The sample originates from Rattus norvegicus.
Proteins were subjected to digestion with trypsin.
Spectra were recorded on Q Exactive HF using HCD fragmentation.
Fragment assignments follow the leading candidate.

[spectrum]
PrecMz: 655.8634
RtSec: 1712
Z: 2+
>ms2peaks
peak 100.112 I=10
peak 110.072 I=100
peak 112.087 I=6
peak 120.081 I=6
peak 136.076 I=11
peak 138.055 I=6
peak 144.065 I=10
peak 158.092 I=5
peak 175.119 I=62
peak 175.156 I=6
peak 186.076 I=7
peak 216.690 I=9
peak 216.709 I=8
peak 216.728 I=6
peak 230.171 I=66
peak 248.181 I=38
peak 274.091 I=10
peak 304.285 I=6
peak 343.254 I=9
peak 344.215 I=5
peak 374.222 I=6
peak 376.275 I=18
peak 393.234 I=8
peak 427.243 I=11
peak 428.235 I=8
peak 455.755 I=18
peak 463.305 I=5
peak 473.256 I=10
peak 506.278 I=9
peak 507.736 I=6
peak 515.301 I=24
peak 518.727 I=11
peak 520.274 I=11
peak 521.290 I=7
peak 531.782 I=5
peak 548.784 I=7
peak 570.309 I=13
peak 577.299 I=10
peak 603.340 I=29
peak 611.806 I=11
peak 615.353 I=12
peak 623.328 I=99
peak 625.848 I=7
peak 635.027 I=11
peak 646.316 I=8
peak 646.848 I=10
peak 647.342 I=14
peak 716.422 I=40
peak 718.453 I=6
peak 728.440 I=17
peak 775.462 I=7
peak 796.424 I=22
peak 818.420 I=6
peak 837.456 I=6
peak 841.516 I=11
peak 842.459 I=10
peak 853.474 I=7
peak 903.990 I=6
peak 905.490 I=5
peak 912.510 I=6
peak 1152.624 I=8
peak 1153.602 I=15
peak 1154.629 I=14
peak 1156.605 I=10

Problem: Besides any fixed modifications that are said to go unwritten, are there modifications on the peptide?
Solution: Affirmative: a TMT 6/10/11-plex tag on the N-terminus.

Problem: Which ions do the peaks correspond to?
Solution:
175.119 y1 +R
796.424 y6
515.301 b3 +(+229.16)-GLD
775.462 b5 +FL
912.510 b6 +H
158.092 y1-NH3
646.848 parent-H2O++
647.342 parent-NH3++
110.072 H immonium
112.087 R-NH3 immonium
120.081 F immonium
230.171 tag ion

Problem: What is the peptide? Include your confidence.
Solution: (+229.16)-GLDFLHSHR, probability 0.95

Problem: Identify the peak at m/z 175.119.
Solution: Ion: y1. m/z: 175.119. Corresponds to the last residue (R), charge 1+.

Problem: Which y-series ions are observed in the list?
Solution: y1 and y6.

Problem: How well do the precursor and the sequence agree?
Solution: We calculate m/z 655.8620, so the error is +2.2 ppm.